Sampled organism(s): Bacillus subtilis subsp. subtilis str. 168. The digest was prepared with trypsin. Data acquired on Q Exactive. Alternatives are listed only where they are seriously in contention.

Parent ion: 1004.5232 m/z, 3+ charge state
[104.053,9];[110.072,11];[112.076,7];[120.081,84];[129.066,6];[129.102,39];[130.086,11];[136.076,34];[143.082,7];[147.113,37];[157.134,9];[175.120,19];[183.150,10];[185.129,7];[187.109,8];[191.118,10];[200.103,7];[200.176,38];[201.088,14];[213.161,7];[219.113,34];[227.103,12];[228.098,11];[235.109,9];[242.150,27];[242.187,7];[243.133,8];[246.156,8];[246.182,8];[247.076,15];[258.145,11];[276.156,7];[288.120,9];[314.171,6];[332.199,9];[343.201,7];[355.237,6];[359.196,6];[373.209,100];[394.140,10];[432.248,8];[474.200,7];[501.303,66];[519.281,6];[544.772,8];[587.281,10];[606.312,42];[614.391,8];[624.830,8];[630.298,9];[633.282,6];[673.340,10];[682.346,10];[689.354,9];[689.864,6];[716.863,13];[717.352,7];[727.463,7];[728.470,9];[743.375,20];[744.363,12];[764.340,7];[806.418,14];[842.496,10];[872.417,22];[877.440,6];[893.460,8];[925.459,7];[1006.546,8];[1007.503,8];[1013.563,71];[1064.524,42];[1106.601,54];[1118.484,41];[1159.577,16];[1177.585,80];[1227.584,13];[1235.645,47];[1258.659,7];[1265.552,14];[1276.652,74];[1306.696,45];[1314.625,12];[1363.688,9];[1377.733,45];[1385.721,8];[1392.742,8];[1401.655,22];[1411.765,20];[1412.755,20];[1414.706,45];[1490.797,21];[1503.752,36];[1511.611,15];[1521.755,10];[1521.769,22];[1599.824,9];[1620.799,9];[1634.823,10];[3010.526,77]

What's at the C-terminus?
K = lysine.

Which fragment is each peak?
| m/z | ion |
|---|---|
| 147.113 | y1 +K |
| 276.156 | y2 +E |
| 373.209 | y3 +P |
| 187.109 | y3²⁺ |
| 501.303 | y4 +K |
| 614.391 | y5 +I |
| 727.463 | y6 +L |
| 842.496 | y7 +D |
| 1106.601 | y9 +TY |
| 1235.645 | y10 +E |
| 1306.696 | y11 +A |
| 1377.733 | y12 +A |
| 689.354 | y12²⁺ |
| 1490.797 | y13 +L |
| 219.113 | b2 +FA |
| 332.199 | b3 +I |
| 1177.585 | b11 |
| 1276.652 | b12 +V |
| 1363.688 | b13 +S |
| 682.346 | b13²⁺ |
| 1521.755 | b15 +SA |
| 1634.823 | b16 +L |
| 129.102 | y1-H2O |
| 130.086 | y1-NH3 |
| 258.145 | y2-H2O |
| 242.150 | y4-H2O²⁺ |
| 355.237 | y6-H2O²⁺ |
| 544.772 | b10-H2O²⁺ |
| 1159.577 | b11-H2O |
| 1258.659 | b12-H2O |
| 673.340 | b13-H2O²⁺ |
| 716.863 | b14-H2O²⁺ |
| 717.352 | b14-NH3²⁺ |
| 1503.752 | b15-H2O |
| 191.118 | a2 |
| 143.082 | internal AA |
| 157.134 | internal AI-CO |
| 185.129 | internal AI |
| 201.088 | internal AE |
| 227.103 | internal PE |
| 242.187 | internal IK |
| 243.133 | internal IE |
| 314.171 | internal AIE |
| 120.081 | Imm-F |
| 136.076 | Imm-Y |

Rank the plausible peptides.
FAIESSDRVTAVSSALAAETYDLIKPEK
Confidence in the match: firm